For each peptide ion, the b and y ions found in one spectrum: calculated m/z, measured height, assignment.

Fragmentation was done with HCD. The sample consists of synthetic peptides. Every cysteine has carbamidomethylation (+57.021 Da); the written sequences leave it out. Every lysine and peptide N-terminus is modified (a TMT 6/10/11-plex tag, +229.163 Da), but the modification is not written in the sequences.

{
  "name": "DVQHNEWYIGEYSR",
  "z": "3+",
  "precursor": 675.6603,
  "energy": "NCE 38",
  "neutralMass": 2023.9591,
  "peakList": [[175.119,13,"y1+"],[262.151,4,"y2+"],[345.197,22,"b1+"],[355.195,39,"b4++"],[412.217,67,"b5++"],[425.214,15,"y3+"],[444.266,30,"b2+"],[476.738,58,"b6++"],[554.257,3,"y4+"],[569.778,8,"b7++"],[572.324,100,"b3+"],[611.278,40,"y5+"],[651.309,5,"b8++"],[709.383,12,"b4+"],[724.362,32,"y6+"],[823.426,3,"b5+"],[887.426,30,"y7+"],[952.469,3,"b6+"],[1073.505,14,"y8+"],[1202.548,5,"y9+"],[1316.591,3,"y10+"]]
}

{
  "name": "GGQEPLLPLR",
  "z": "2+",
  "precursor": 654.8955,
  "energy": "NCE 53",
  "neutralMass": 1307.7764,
  "peakList": [[175.119,86,"y1+"],[287.192,19,"b1+"],[288.203,5,"y2+"],[344.213,36,"b2+"],[385.256,26,"y3+"],[472.272,80,"b3+"],[498.340,6,"y4+"],[601.314,100,"b4+"],[611.424,1,"y5+"],[698.367,29,"b5+"],[708.477,14,"y6+"],[811.451,9,"b6+"]]
}

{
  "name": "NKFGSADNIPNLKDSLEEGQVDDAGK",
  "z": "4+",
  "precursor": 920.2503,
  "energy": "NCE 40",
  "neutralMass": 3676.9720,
  "peakList": [[344.213,7,"b1+"],[351.239,6,"b2++"],[376.276,18,"y1+"],[424.773,4,"b3++"],[433.297,30,"y2+"],[453.284,6,"b4++"],[496.800,11,"b5++"],[504.334,50,"y3+"],[532.319,7,"b6++"],[589.832,95,"b7++"],[619.361,28,"y4+"],[646.854,100,"b8++"],[701.471,6,"b2+"],[703.396,13,"b9++"],[734.388,29,"y5+"],[734.754,2,"b14+++"],[763.765,1,"b15+++"],[808.943,1,"b11++"],[833.457,12,"y6+"],[844.474,2,"b17+++"],[848.539,4,"b3+"],[905.561,2,"b4+"],[961.515,2,"y7+"],[992.593,3,"b5+"],[1018.537,7,"y8+"],[1020.547,3,"b22+++"],[1063.630,3,"b6+"],[1088.578,1,"y16++"],[1101.628,3,"b14++"],[1137.105,5,"y17++"],[1147.579,3,"y9+"],[1178.657,10,"b7+"],[1250.668,1,"y19++"],[1276.622,3,"y10+"],[1292.700,16,"b8+"],[1330.729,2,"b18++"],[1405.784,4,"b9+"],[1476.738,2,"y12+"],[1591.765,1,"y13+"]]
}

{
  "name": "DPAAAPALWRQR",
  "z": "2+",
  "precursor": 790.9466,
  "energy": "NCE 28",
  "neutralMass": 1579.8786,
  "peakList": [[175.119,7,"y1+"],[303.178,3,"y2+"],[345.197,37,"b1+"],[442.250,2,"b2+"],[463.770,2,"y7++"],[499.288,2,"y8++"],[513.287,4,"b3+"],[534.807,1,"y9++"],[570.325,1,"y10++"],[584.324,7,"b4+"],[618.852,100,"y11++"],[639.861,2,"b10++"],[645.358,1,"y4+"],[655.361,8,"b5+"],[703.891,2,"b11++"],[752.414,1,"b6+"],[823.451,3,"b7+"],[926.532,8,"y7+"],[936.535,3,"b8+"],[997.569,2,"y8+"],[1068.606,3,"y9+"],[1236.696,19,"y11+"]]
}

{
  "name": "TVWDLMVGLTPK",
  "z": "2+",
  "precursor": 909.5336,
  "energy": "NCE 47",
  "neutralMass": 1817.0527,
  "peakList": [[331.218,83,"b1+"],[376.276,30,"y1+"],[430.286,43,"b2+"],[473.328,78,"y2+"],[574.376,6,"y3+"],[616.366,10,"b3+"],[731.393,100,"b4+"],[744.482,4,"y5+"],[844.477,27,"b5+"],[975.517,11,"b6+"],[1074.586,2,"b7+"],[1131.607,2,"b8+"]]
}

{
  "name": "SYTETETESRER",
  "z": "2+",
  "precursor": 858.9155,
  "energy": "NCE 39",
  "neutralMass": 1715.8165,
  "peakList": [[175.119,100,"y1+"],[304.162,18,"y2+"],[317.202,69,"b1+"],[480.266,35,"b2+"],[547.295,29,"y4+"],[581.313,27,"b3+"],[707.338,39,"b10++"],[710.356,61,"b4+"],[771.860,44,"b11++"],[811.404,31,"b5+"],[940.446,34,"b6+"],[1007.475,14,"y8+"],[1041.494,19,"b7+"],[1170.536,34,"b8+"]]
}

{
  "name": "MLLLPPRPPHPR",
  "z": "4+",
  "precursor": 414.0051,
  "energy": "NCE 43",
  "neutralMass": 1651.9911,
  "peakList": [[175.119,16,"y1+"],[253.645,2,"y4++"],[272.172,18,"y2+"],[302.172,7,"y5++"],[361.211,99,"b1+"],[380.222,3,"y6++"],[409.231,4,"y3+"],[428.749,22,"y7++"],[474.295,100,"b2+"],[477.275,29,"y8++"],[506.283,10,"y4+"],[533.817,2,"y9++"],[587.379,34,"b3+"],[603.336,43,"y5+"]]
}

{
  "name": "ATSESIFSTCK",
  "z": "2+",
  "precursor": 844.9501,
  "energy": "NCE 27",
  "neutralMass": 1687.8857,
  "peakList": [[301.207,92,"b1+"],[376.276,51,"y1+"],[402.255,48,"b2+"],[489.287,31,"b3+"],[536.306,47,"y2+"],[618.330,79,"b4+"],[637.354,38,"y3+"],[705.362,55,"b5+"],[724.386,83,"y4+"],[818.446,92,"b6+"],[871.455,100,"y5+"],[965.514,55,"b7+"],[984.539,25,"y6+"],[1052.546,18,"b8+"],[1071.571,54,"y7+"],[1153.594,11,"b9+"],[1200.613,15,"y8+"],[1287.645,18,"y9+"],[1313.625,7,"b10+"],[1388.693,33,"y10+"]]
}

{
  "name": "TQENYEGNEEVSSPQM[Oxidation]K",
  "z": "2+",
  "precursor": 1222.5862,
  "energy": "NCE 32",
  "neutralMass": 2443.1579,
  "peakList": [[331.218,43,"b1+"],[376.276,71,"y1+"],[459.276,29,"b2+"],[523.311,19,"y2+"],[588.319,67,"b3+"],[702.362,81,"b4+"],[748.422,71,"y4+"],[835.455,29,"y5+"],[865.425,67,"b5+"],[922.487,33,"y6+"],[993.452,5,"y15++"],[994.468,100,"b6+"],[1021.555,14,"y7+"],[1051.489,29,"b7+"],[1150.598,10,"y8+"],[1165.532,38,"b8+"],[1279.640,5,"y9+"],[1294.575,48,"b9+"],[1423.617,76,"b10+"],[1450.704,14,"y11+"],[1522.686,52,"b11+"],[1579.747,5,"y12+"],[1609.718,29,"b12+"],[1696.750,33,"b13+"],[1921.861,14,"b15+"]]
}

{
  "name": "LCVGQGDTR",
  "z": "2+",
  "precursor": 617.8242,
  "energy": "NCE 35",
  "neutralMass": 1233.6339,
  "peakList": [[175.119,10,"y1+"],[276.167,100,"y2+"],[343.254,11,"b1+"],[503.285,13,"b2+"],[602.353,8,"b3+"],[633.295,3,"y6+"],[659.375,5,"b4+"],[732.363,2,"y7+"],[787.433,4,"b5+"],[844.455,2,"b6+"],[892.394,5,"y8+"],[959.482,23,"b7+"]]
}

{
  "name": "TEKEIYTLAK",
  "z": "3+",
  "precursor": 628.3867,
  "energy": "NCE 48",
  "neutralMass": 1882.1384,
  "peakList": [[331.218,34,"b1+"],[376.276,78,"y1+"],[409.263,18,"b3++"],[447.313,68,"y2+"],[460.260,37,"b2+"],[473.784,100,"b4++"],[530.326,32,"b5++"],[560.397,25,"y3+"],[611.858,18,"b6++"],[661.445,19,"y4+"],[662.382,10,"b7++"],[712.450,1,"y8++"],[718.924,1,"b8++"],[817.518,5,"b3+"],[824.508,13,"y5+"],[937.592,3,"y6+"],[946.561,13,"b4+"],[1059.645,4,"b5+"],[1222.708,2,"b6+"]]
}

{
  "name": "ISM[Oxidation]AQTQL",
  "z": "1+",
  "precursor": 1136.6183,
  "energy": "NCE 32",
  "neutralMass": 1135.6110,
  "peakList": [[260.160,5,"y2+"],[343.254,100,"b1+"],[361.208,11,"y3+"],[430.286,76,"b2+"],[489.267,2,"y4+"],[560.304,2,"y5+"],[577.322,37,"b3+"],[648.359,35,"b4+"],[776.417,48,"b5+"],[877.465,25,"b6+"],[1005.524,21,"b7+"]]
}

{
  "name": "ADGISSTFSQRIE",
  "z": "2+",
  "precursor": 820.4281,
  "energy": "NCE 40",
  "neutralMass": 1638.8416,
  "peakList": [[148.060,6,"y1+"],[261.145,11,"y2+"],[301.207,31,"b1+"],[416.234,100,"b2+"],[417.246,22,"y3+"],[473.256,50,"b3+"],[545.304,8,"y4+"],[586.340,38,"b4+"],[632.336,6,"y5+"],[673.372,27,"b5+"],[690.359,39,"b11++"],[746.901,6,"b12++"],[760.404,22,"b6+"],[779.405,10,"y6+"],[861.452,31,"b7+"],[967.484,14,"y8+"],[1008.520,19,"b8+"],[1054.516,17,"y9+"],[1095.552,10,"b9+"],[1224.622,63,"y11+"],[1339.649,11,"y12+"]]
}

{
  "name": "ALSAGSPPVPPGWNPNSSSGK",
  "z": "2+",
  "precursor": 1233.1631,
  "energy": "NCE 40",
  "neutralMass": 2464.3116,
  "peakList": [[301.207,59,"b1+"],[376.276,15,"y1+"],[414.291,44,"b2+"],[433.297,19,"y2+"],[501.323,52,"b3+"],[520.329,18,"y3+"],[572.361,33,"b4+"],[607.361,14,"y4+"],[629.382,66,"b5+"],[680.346,5,"y11++"],[694.393,21,"y5+"],[716.414,100,"b6+"],[728.873,25,"y12++"],[808.436,8,"y6+"],[813.467,10,"b7+"],[875.460,5,"y15++"],[905.489,90,"y7+"],[910.520,6,"b8+"],[1009.588,16,"b9+"],[1019.532,21,"y8+"],[1205.611,5,"y9+"],[1262.633,12,"y10+"],[1359.685,20,"y11+"],[1456.738,37,"y12+"],[1555.807,1,"y13+"],[1749.912,3,"y15+"]]
}